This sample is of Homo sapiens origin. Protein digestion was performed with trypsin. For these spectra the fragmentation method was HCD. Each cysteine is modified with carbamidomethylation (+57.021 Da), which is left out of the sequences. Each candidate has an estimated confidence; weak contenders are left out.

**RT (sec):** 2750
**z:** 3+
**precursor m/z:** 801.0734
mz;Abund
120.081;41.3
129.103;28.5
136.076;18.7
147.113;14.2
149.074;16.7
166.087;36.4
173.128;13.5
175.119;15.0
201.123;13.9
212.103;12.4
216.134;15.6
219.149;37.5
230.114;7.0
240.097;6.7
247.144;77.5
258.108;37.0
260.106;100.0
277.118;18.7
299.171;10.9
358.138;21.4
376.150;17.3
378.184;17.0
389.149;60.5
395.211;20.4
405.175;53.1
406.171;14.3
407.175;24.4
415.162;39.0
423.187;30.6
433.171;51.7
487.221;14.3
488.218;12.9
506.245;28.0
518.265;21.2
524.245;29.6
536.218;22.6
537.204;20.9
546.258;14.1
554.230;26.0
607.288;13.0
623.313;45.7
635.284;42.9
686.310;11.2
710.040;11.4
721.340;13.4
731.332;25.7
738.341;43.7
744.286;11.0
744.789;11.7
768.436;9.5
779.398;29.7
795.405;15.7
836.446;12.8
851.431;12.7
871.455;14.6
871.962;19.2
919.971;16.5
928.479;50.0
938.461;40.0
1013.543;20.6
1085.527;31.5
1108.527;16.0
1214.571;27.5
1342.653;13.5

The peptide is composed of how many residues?
The peptide has 21 residues.

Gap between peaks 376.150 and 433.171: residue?
A difference of 57.021 is observed; it matches glycine (G), residue mass 57.021.

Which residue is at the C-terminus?
R, that is, arginine.

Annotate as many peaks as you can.
175.119 y1 +R, 524.245 y4 +GYE, 623.313 y5 +V, 738.341 y6 +D, 851.431 y7 +I, 938.461 y8 +S, 1085.527 y9 +F, 1214.571 y10 +E, 1342.653 y11 +K, 779.398 y13^2+ +SK, 871.455 y15^2+ +AI, 928.479 y16^2+ +N, 1013.543 y18^2+ +GI, 376.150 b3 +(pyro)-QYT, 433.171 b4 +G, 546.258 b5 +I, 731.332 b7 +NA, 919.971 y16-NH3^2+, 358.138 b3-H2O, 415.162 b4-H2O, 405.175 a4, 795.405 precursor-NH3^3+, 173.128 int IS-CO, 201.123 int IS, 216.134 int SK, 277.118 int EF, 299.171 int INA, 120.081 immonium F, 136.076 immonium Y, 871.962 y15^2+ iso1

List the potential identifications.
{"(pyro)-QYTGINAISKKEFSIDVGYER": "99%"}

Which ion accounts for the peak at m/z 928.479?
The m/z 928.479 peak is y16^2+, meaning the last 16 residues (NAISKKEFSIDVGYER), charge 2+.

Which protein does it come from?
Actin-related protein 3 (ACTR3, P61158), residues 255 to 275.

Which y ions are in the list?
y1, y4, y5, y6, y7, y8, y9, y10, y11, y13, y15, y16 and y18.

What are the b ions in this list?
b3, b4, b5 and b7.